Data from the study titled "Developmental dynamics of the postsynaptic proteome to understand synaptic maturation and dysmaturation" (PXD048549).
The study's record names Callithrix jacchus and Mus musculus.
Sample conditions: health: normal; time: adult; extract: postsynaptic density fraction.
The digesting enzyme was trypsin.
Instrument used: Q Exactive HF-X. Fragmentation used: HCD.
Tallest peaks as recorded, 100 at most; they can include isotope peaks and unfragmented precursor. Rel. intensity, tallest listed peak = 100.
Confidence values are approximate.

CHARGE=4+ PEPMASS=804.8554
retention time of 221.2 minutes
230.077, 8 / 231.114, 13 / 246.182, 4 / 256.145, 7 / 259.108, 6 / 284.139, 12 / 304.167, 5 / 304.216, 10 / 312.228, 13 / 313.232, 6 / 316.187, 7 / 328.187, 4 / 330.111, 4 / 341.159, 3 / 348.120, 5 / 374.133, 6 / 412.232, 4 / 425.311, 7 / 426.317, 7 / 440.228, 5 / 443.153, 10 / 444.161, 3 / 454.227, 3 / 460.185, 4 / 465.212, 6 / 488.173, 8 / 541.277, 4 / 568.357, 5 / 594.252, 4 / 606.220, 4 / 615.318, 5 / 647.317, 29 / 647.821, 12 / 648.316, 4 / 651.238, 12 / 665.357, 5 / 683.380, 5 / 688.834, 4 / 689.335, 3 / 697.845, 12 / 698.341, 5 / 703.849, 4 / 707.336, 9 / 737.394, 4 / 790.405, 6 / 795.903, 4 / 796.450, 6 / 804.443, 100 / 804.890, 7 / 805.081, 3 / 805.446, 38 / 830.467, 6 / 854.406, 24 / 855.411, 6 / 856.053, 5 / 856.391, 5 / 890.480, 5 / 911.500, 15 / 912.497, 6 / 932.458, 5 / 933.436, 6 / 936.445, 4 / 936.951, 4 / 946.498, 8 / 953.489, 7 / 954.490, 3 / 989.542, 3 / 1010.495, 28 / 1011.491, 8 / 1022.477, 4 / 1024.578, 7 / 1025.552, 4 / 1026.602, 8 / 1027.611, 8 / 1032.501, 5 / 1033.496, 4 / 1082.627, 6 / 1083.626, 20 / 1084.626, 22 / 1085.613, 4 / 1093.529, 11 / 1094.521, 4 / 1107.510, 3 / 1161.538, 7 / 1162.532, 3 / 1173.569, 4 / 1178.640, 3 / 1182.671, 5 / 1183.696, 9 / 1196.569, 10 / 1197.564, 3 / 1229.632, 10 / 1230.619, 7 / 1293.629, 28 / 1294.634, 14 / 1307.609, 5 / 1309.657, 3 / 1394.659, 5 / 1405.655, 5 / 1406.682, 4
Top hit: (pyro)-QFDNYGEEFTMHDTIGC(cm)YLDIDKGHVK
Confidence: 90%
Chemical formula: C142H202N34O48S2; Calculated mass: 3215.3852 Da; Explained intensity: 14%; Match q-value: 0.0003; Observed mass: 3215.392 Da; Stretches of unproven order: Q1-F2, G6-M11, H12-I15, G16-Y18, K23-H25, V26-K27
Assigned peaks: 231.114: a2, 246.182: y2, 259.108: b2, 374.133: b3, 488.173: b4, 568.357: y5, 651.238: b5, 665.357: y6-18, 683.380: y6, 796.450: y7, 856.053: y22^3+, 856.391: y22^3+ isotope, 911.500: y8, 912.497: y8 isotope, 936.445: y16^2+, 936.951: y16^2+ isotope, 1024.578: y9, 1405.655: y12